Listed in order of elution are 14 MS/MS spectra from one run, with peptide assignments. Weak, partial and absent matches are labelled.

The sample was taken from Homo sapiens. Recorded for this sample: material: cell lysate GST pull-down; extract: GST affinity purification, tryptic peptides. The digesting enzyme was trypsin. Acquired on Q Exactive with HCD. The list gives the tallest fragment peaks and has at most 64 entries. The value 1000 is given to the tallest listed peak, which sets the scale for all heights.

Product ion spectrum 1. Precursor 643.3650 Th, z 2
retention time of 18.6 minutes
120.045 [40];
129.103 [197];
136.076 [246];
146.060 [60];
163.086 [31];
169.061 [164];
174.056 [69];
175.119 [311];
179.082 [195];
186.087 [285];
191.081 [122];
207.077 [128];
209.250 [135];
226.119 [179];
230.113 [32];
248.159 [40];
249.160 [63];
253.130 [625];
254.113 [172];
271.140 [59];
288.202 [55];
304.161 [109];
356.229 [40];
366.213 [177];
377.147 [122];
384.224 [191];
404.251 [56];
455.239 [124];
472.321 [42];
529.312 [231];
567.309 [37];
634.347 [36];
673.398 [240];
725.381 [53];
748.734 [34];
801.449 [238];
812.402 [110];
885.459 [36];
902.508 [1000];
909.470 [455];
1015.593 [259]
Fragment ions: 175.119 [y1 +R], 288.202 [y2 +L], 472.321 [y4 +AI], 673.398 [y6 +SN], 801.449 [y7 +Q], 902.508 [y8 +T], 1015.593 [y9 +I], 271.140 [b2 +[+27.9949]-NK], 384.224 [b3 +I], 885.459 [b8], 253.130 [b2-H2O], 254.113 [b2-NH3], 366.213 [b3-H2O], 356.229 [a3], 186.087 [int(NA)], 230.113 [int(TQ)]
Proposed peptide: [+27.9949]-NKITQSNAILR (85%)
Modified residues: formylation on the N-terminus; Error: +0.3 ppm

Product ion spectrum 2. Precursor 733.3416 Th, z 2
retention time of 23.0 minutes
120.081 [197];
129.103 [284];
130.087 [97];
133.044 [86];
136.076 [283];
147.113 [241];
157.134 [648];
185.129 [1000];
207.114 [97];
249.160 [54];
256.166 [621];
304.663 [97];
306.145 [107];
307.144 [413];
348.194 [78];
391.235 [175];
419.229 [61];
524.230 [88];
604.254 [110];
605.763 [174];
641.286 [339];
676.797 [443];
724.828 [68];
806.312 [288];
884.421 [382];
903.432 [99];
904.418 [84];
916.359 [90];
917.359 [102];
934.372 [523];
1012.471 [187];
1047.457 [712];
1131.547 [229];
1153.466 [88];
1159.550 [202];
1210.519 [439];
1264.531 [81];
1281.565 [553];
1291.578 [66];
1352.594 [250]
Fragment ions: 147.113 [y1 +K], 307.144 [y2 +C[+57.0215]], 806.312 [y6], 934.372 [y7 +Q], 1047.457 [y8 +L], 524.230 [y8²⁺], 1210.519 [y9 +Y], 605.763 [y9²⁺], 1281.565 [y10 +A], 641.286 [y10²⁺], 1352.594 [y11 +A], 676.797 [y11²⁺], 185.129 [b2 +IA], 256.166 [b3 +A], 419.229 [b4 +Y], 884.421 [b8], 1012.471 [b9 +Q], 1159.550 [b10 +F], 129.103 [y1-H2O], 130.087 [y1-NH3], 916.359 [y7-H2O], 1264.531 [y10-NH3], 157.134 [a2], 391.235 [a4], 1131.547 [a10], 724.828 [precursor-NH3²⁺], 306.145 [int(AAY)], 348.194 [int(AYL)], 120.081 [immonium F], 133.044 [immonium C(cam)], 136.076 [immonium Y], 917.359 [y7-H2O 13C]
Proposed peptide: IAAYLQSDQFC[+57.0215]K with a sodium ion in place of a proton (+21.982 Da); the site is not settled (90%)

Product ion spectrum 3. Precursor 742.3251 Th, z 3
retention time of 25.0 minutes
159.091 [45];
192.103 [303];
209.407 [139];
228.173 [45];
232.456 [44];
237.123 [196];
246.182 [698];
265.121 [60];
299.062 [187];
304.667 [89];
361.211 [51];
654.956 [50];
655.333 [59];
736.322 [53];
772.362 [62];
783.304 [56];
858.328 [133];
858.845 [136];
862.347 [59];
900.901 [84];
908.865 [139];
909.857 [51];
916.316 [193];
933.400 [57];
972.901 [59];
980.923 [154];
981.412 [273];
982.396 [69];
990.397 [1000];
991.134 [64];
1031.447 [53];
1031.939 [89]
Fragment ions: 246.182 [y2 +VK], 361.211 [y3 +D], 655.333 [y10²⁺], 772.362 [y12²⁺ +PD[+21.9819]], 900.901 [y15²⁺ +GEA], 980.923 [y16²⁺ +C[+57.0215]], 1031.447 [y17²⁺ +T], 265.121 [b2 +YT], 916.316 [b8], 783.304 [b13²⁺], 990.397 [b16²⁺ +WLD], 228.173 [y2-H2O], 237.123 [a2], 736.322 [precursor-H2O³⁺], 159.091 [immonium W]
Proposed peptide: YTC[+57.0215]GEAPDYDRSQWLDVK with a sodium ion in place of a proton (+21.982 Da) (unlocalised) (40%)

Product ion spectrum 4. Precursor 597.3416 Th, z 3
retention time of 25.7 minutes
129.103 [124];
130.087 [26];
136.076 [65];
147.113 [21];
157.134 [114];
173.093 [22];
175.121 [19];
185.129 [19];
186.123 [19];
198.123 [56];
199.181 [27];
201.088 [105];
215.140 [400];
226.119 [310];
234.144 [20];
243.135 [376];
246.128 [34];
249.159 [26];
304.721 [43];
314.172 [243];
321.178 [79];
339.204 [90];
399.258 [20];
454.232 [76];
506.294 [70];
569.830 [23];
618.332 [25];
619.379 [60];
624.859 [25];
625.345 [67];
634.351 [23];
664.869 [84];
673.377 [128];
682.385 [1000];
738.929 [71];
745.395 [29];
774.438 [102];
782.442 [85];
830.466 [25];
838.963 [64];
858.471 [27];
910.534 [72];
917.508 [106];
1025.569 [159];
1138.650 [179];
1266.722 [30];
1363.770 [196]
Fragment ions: 147.113 [y1 +K], 234.144 [y2 +S], 321.178 [y3 +S], 506.294 [y4 +K[+57.0215]], 619.379 [y5 +L], 782.442 [y6 +Y], 910.534 [y7 +K], 1025.569 [y8 +D], 1138.650 [y9 +I], 569.830 [y9²⁺], 1266.722 [y10 +Q], 1363.770 [y11 +P], 682.385 [y11²⁺], 738.929 [y12²⁺ +I], 774.438 [y13²⁺ +A], 838.963 [y14²⁺ +E], 243.135 [b2 +IE], 314.172 [b3 +A], 129.103 [y1-H2O], 130.087 [y1-NH3], 624.859 [y10-H2O²⁺], 625.345 [y10-NH3²⁺], 673.377 [y11-H2O²⁺], 830.466 [y14-NH3²⁺], 634.351 [b6-H2O], 215.140 [a2], 157.134 [int(AI-CO)], 173.093 [int(EA-CO)], 185.129 [int(AI)], 198.123 [int(PQ-CO)], 201.088 [int(EA)], 226.119 [int(PQ)], 339.204 [int(IPQ)], 454.232 [int(PQID)], 745.395 [int(PQIDKY)], 136.076 [immonium Y]
Proposed peptide: IEAIPQIDKYLK[+57.0215]SSK (75%)

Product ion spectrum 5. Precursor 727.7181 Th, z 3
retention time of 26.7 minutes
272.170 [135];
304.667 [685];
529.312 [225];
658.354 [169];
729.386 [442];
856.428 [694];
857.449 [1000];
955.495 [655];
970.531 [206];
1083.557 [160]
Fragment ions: 272.170 [y2 +PR], 529.312 [y5 +GLS], 658.354 [y6 +E], 729.386 [y7 +A], 857.449 [y8 +Q], 970.531 [y9 +L], 856.428 [b8], 955.495 [b9 +V], 1083.557 [b10 +Q]
Proposed peptide: [+57.0215]-DVTRGQAAVQQLQAEGLSPR (30%) / D[+57.0215]VTRGQAAVQQLQAEGLSPR (5%)

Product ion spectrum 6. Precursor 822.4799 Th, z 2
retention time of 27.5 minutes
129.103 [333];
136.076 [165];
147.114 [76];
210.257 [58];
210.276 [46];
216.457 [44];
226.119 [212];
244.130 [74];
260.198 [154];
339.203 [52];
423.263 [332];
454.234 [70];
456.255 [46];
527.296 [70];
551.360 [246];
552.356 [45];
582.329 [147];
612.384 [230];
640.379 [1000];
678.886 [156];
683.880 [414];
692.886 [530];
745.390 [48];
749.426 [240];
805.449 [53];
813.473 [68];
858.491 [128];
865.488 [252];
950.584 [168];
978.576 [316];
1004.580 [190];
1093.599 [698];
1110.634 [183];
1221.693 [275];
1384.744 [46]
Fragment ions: 147.114 [y1 +K], 260.198 [y2 +L], 423.263 [y3 +Y], 551.360 [y4 +K], 1004.580 [y8], 456.255 [b3 +[+57.0215]-RIE], 527.296 [b4 +A], 640.379 [b5 +I], 865.488 [b7 +PQ], 978.576 [b8 +I], 1093.599 [b9 +D], 1221.693 [b10 +K], 1384.744 [b11 +Y], 692.886 [b11²⁺], 749.426 [b12²⁺ +L], 129.103 [y1-H2O], 683.880 [b11-H2O²⁺], 612.384 [a5], 950.584 [a8], 813.473 [precursor-H2O²⁺], 226.119 [int(PQ)], 244.130 [int(DK)], 339.203 [int(IPQ)], 454.234 [int(PQID)], 582.329 [int(PQIDK)], 745.390 [int(PQIDKY)], 136.076 [immonium Y]
Proposed peptide: [+57.0215]-RIEAIPQIDKYLK (40%) / RIE[+57.0215]AIPQIDKYLK (25%)

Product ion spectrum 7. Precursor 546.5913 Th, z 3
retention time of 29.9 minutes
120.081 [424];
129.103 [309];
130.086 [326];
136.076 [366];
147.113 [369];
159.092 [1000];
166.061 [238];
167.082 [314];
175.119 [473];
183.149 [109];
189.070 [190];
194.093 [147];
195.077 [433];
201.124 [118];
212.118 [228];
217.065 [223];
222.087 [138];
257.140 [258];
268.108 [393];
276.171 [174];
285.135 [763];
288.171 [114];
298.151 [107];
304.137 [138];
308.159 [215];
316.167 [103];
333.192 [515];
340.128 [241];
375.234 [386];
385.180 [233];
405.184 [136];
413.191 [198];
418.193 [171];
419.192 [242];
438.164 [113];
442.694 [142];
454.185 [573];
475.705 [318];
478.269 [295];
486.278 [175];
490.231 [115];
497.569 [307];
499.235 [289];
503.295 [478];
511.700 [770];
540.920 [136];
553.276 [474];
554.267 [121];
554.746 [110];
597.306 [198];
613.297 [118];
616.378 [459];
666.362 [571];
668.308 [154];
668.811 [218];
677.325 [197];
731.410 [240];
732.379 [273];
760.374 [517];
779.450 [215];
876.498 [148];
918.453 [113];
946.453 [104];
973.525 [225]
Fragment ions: 175.119 [y1 +R], 375.234 [y3 +SI], 503.295 [y4 +Q], 616.378 [y5 +L], 731.410 [y6 +D], 442.694 [y7²⁺ +D[+37.9469]], 499.235 [y8²⁺ +I], 613.297 [y10²⁺ +LD], 677.325 [y11²⁺ +Q], 497.569 [y12³⁺ +H], 285.135 [b2 +FH], 413.191 [b3 +Q], 454.185 [b7²⁺], 511.700 [b8²⁺ +D], 490.231 [y8-H2O²⁺], 668.308 [y11-H2O²⁺], 668.811 [y11-NH3²⁺], 257.140 [a2], 540.920 [precursor-NH3³⁺], 120.081 [immonium F]
Proposed peptide: FHQLDIDDLQSIR, carrying a calcium ion in place of two protons (+37.947 Da) at an undetermined site (90%)

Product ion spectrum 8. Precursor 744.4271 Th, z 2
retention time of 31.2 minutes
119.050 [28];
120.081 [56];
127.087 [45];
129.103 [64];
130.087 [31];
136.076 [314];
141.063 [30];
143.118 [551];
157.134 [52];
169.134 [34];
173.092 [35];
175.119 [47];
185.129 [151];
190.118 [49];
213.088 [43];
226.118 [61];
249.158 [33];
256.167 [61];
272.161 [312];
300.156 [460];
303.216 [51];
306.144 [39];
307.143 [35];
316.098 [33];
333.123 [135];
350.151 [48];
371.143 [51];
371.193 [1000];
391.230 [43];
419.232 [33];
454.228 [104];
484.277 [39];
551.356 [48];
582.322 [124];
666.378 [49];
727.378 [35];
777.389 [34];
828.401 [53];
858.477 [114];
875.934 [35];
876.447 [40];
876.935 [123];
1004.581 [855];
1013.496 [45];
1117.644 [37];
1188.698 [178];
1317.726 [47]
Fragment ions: 551.356 [y4], 666.378 [y5 +D], 1004.581 [y8 +PQI], 1188.698 [y10 +AI], 300.156 [b2 +[+57.0215]-IE], 371.193 [b3 +A], 484.277 [b4 +I], 129.103 [y1-H2O], 130.087 [y1-NH3], 143.118 [a1], 272.161 [a2], 157.134 [int(AI-CO)], 185.129 [int(AI)], 226.118 [int(PQ)], 454.228 [int(PQID)], 582.322 [int(PQIDK)], 136.076 [immonium Y]
Proposed peptide: [+57.0215]-IEAIPQIDKYLK (65%) / IE[+57.0215]AIPQIDKYLK (5%)

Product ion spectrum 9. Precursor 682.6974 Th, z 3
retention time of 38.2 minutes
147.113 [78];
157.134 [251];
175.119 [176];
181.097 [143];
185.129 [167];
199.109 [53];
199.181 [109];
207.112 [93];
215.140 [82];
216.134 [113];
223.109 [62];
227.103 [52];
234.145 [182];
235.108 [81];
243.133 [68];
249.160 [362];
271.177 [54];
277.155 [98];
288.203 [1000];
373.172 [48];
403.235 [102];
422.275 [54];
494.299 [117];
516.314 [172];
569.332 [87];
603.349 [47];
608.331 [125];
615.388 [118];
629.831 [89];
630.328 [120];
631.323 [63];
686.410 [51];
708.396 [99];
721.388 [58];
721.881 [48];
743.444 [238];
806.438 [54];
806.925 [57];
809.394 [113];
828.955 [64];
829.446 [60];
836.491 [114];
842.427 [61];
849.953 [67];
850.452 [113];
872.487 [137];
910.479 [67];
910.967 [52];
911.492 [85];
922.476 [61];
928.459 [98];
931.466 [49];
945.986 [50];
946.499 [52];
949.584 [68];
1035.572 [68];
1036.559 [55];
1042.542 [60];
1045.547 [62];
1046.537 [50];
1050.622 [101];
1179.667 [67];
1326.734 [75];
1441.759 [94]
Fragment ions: 147.113 [y1 +K], 234.145 [y2 +S], 494.299 [y4 +FL], 708.396 [y6 +VD], 836.491 [y7 +K], 1050.622 [y9 +TL], 1179.667 [y10 +E], 1326.734 [y11 +F], 1441.759 [y12 +D], 721.388 [y12²⁺], 806.438 [y13²⁺ +K[+42.0106]], 849.953 [y14²⁺ +S], 185.129 [b2 +IA], 216.134 [y2-H2O], 922.476 [y15-H2O²⁺], 157.134 [a2], 373.172 [int(SK[+42.0106]D)], 850.452 [y14²⁺ 13C]
Proposed peptide: IAYSK[+42.0106]DFETLKVDFLSK (90%)
Modified residues: acetylation on K5; Error: -0.8 ppm

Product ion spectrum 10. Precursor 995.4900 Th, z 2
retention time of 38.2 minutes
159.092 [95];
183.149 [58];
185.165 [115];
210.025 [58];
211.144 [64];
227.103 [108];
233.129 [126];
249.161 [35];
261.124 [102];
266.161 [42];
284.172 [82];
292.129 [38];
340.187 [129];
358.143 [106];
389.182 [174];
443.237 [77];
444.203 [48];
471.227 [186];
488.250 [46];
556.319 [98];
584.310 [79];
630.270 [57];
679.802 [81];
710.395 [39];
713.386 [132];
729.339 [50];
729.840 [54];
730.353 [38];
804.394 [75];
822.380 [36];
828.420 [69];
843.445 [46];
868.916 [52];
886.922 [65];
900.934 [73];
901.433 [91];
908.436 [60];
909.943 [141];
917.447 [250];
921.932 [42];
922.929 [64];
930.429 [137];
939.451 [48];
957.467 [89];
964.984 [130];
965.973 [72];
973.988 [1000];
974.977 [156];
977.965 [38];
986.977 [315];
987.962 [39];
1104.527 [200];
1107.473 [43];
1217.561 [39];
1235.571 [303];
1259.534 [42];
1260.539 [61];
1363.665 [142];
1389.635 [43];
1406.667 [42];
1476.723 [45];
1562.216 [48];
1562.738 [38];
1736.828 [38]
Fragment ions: 284.172 [y2 +HK], 444.203 [y3 +C[+57.0215]], 713.386 [y5 +RL], 828.420 [y6 +D], 957.467 [y7 +E], 1104.527 [y8 +F], 1235.571 [y9 +M], 1363.665 [y10 +K], 1476.723 [y11 +L], 804.394 [y12²⁺ +M], 1736.828 [y13 +E], 868.916 [y13²⁺], 917.447 [y14²⁺ +P], 266.161 [y2-H2O], 939.451 [y7-H2O], 1217.561 [y9-H2O], 730.353 [y11-NH3²⁺], 908.436 [y14-H2O²⁺], 986.977 [precursor-NH3²⁺], 358.143 [int(PEM)], 471.227 [int(PEML)]
Proposed peptide: [+43.0058]-LPEMLKMFEDRLC[+57.0215]HK (65%) / LPEMLK[+43.0058]MFEDRLC[+57.0215]HK (25%)

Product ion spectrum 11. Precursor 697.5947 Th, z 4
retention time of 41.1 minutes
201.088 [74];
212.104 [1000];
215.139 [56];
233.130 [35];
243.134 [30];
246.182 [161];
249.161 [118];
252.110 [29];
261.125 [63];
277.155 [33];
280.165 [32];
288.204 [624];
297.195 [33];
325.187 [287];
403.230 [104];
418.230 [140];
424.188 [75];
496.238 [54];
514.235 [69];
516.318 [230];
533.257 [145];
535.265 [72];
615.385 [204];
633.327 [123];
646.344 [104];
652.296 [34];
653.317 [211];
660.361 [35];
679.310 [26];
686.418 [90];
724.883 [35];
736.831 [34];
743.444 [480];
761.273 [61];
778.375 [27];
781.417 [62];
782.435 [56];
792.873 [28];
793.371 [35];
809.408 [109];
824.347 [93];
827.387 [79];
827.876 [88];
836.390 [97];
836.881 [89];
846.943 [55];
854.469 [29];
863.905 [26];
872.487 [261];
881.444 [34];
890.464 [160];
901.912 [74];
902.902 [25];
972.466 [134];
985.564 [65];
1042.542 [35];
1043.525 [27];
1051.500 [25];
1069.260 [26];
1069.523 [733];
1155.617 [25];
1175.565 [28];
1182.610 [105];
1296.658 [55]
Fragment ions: 288.204 [y2 +IR], 403.230 [y3 +D], 516.318 [y4 +L], 615.385 [y5 +V], 686.418 [y6 +A], 743.444 [y7 +G], 872.487 [y8 +E], 985.564 [y9 +L], 252.110 [b2 +HN], 496.238 [b4 +ML], 761.273 [b7 +GGC[+47.9847]], 792.873 [b14²⁺], 836.390 [b15²⁺ +S], 901.912 [b16²⁺ +M], 854.469 [y8-H2O], 827.387 [b15-H2O²⁺], 827.876 [b15-NH3²⁺], 793.371 [b14²⁺ 13C]
Proposed peptide: HNMLGGC[+47.9847]PKERAEISMLEGAVLDIR (85%)
Modified residues: trioxidation on C7; Error: -0.6 ppm

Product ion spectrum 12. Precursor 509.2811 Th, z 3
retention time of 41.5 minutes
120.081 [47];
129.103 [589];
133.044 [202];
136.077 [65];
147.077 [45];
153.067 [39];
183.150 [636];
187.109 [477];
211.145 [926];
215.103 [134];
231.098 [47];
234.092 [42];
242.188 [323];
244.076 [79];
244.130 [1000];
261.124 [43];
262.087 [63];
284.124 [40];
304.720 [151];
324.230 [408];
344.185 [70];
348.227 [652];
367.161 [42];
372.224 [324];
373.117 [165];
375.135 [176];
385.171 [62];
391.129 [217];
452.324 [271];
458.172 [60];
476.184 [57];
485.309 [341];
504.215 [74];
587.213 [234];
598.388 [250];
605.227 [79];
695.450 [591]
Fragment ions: 147.077 [y1 +Q], 244.130 [y2 +P], 372.224 [y3 +K], 485.309 [y4 +I], 598.388 [y5 +L], 695.450 [y6 +P], 348.227 [y6²⁺], 215.103 [b2 +DV], 375.135 [b3 +C[+57.0215]], 476.184 [b4 +T], 605.227 [b5 +E], 458.172 [b4-H2O], 587.213 [b5-H2O], 187.109 [a2], 183.150 [int(LP-CO)], 211.145 [int(LP)], 231.098 [int(TE)], 234.092 [int(C[+57.0215]T-CO)], 242.188 [int(IK)], 244.076 [int(C[+57.0215]T-H2O)], 262.087 [int(C[+57.0215]T)], 324.230 [int(LLP)], 344.185 [int(TEL)], 373.117 [int(C[+57.0215]TE-H2O)], 391.129 [int(C[+57.0215]TE)], 452.324 [int(PLIK)], 504.215 [int(C[+57.0215]TEL)], 133.044 [immonium C(cam)]
Proposed peptide: DVC[+57.0215]TELLPLIKPQ (99%)
Modified residues: carbamidomethylation on C3; Error: -0.5 ppm; Termini: one end was not made by the enzyme

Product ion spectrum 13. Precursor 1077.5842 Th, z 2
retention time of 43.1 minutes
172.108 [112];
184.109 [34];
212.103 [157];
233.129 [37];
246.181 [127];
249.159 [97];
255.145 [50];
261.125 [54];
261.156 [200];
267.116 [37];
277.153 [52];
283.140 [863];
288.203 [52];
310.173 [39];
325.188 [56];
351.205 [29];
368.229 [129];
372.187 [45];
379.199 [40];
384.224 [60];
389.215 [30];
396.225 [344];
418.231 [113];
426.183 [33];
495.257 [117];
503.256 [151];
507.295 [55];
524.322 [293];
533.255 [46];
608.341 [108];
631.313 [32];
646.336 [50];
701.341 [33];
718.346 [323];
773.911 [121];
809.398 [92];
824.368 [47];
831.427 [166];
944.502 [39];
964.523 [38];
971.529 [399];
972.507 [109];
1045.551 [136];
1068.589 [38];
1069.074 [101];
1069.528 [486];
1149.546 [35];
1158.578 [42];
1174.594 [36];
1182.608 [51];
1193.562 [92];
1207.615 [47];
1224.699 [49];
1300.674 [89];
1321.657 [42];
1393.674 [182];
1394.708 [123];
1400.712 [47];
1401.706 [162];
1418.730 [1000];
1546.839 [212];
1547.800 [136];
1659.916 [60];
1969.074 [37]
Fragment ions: 261.156 [y3 +GGK], 389.215 [y4 +Q], 503.256 [y5 +N], 631.313 [y6 +Q], 718.346 [y7 +S], 831.427 [y8 +L], 944.502 [y9 +L], 1045.551 [y10 +T], 1174.594 [y11 +E], 1321.657 [y12 +F], 1418.730 [y13 +P], 1546.839 [y14 +K], 773.911 [y14²⁺], 1659.916 [y15 +L], 971.529 [y18²⁺ +PGQ], 310.173 [b3 +[+27.9949]-ALP], 495.257 [b5 +GQ], 608.341 [b6 +L], 372.187 [y4-NH3], 1400.712 [y13-H2O], 1401.706 [y13-NH3], 701.341 [y13-NH3²⁺], 1068.589 [precursor-H2O²⁺], 1069.074 [precursor-NH3²⁺], 283.140 [int(PGQ)], 396.225 [int(LPGQ)], 524.322 [int(PGQLK)]
Proposed peptide: [+27.9949]-ALPGQLKPFETLLSQNQGGK (90%)
Modified residues: formylation on the N-terminus; Error: +2.7 ppm

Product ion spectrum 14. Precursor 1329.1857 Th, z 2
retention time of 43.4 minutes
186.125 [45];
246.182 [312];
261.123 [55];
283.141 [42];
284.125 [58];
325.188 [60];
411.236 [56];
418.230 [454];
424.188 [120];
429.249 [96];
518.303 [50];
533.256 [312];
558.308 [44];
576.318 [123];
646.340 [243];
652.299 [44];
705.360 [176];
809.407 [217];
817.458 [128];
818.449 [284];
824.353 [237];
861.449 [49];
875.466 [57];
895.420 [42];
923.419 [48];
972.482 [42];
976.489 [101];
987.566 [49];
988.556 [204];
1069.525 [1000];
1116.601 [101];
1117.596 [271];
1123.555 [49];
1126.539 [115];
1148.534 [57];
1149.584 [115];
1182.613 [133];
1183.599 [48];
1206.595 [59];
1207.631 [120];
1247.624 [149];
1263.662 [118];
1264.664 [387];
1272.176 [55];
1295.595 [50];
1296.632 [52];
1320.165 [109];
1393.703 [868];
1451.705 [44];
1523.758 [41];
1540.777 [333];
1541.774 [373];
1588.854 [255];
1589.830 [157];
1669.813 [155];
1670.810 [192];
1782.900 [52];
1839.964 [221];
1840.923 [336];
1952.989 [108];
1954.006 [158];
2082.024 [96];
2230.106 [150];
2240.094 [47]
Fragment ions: 246.182 [y2 +VK], 418.230 [y4 +GD], 533.256 [y5 +D], 646.340 [y6 +I], 809.407 [y7 +Y], 972.482 [y8 +Y], 1069.525 [y9 +P], 1182.613 [y10 +L], 1296.632 [y11 +N], 1393.703 [y12 +P], 1540.777 [y13 +F], 1669.813 [y14 +E], 1782.900 [y15 +L], 1952.989 [y17 +LG], 2082.024 [y18 +E], 1272.176 [y21²⁺ +K[+58.0055]KF], 429.249 [b3 +NK[+58.0055]K], 576.318 [b4 +F], 705.360 [b5 +E], 818.449 [b6 +L], 875.466 [b7 +G], 988.556 [b8 +L], 1117.596 [b9 +E], 1264.664 [b10 +F], 1588.854 [b13 +PNL], 2240.094 [b18], 1206.595 [b20²⁺ +GD], 1523.758 [y13-NH3], 1263.662 [y21-NH3²⁺], 283.141 [b2-H2O], 284.125 [b2-NH3], 411.236 [b3-H2O], 558.308 [b4-H2O], 1247.624 [b10-NH3], 1320.165 [precursor-H2O²⁺], 261.123 [int(PY)], 325.188 [int(PNL)], 424.188 [int(PYY)], 518.303 [int(KFEL)], 652.299 [int(PYYID)], 1541.774 [y13 13C], 1670.810 [y14 13C], 1954.006 [y17 13C]
Proposed peptide: NK[+58.0055]KFELGLEFPNLPYYIDGDVK (70%)